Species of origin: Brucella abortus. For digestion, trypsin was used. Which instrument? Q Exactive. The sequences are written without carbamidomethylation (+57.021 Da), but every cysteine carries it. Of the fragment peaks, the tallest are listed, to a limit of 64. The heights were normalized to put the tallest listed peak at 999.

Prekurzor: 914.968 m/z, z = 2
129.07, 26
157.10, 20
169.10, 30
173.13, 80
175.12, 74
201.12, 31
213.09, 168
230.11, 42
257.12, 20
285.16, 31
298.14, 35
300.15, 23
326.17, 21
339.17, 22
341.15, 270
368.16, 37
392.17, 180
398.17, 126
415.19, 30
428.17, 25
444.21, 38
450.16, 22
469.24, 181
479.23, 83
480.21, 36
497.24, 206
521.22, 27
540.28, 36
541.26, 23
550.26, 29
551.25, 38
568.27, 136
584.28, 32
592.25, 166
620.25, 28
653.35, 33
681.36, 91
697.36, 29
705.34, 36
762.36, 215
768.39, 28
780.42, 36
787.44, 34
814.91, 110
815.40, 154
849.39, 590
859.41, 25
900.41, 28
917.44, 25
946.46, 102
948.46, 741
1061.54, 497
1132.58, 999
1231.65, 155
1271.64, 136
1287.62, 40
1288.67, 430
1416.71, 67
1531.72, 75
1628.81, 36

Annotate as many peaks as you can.
y1 +R (175.12) | y3 +GC (392.17) | y4 +E (521.22) | y5 +A (592.25) | y6 +I (705.34) | y7 +G (762.36) | y8 +S (849.39) | y9 +V (948.46) | y10 +I (1061.54) | y11 +A (1132.58) | y12 +V (1231.65) | y13 +G (1288.67) | y14 +Q (1416.71) | y16 +PD (1628.81) | y16 2+ (814.91) | b2 +LS (201.12) | b5 +PDQ (541.26) | b7 +GV (697.36) | b8 +A (768.39) | y13-NH3 (1271.64) | a2 (173.13) | internal GV (157.10) | internal PD (213.09) | internal QGV (285.16) | internal PDQ (341.15) | internal PDQG (398.17) | internal PDQGV (497.24) | internal PDQGVA (568.27) | y16 2+ 13C (815.40)

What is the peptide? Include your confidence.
{"LSPDQGVAIVSGIAEGCR": "99%"}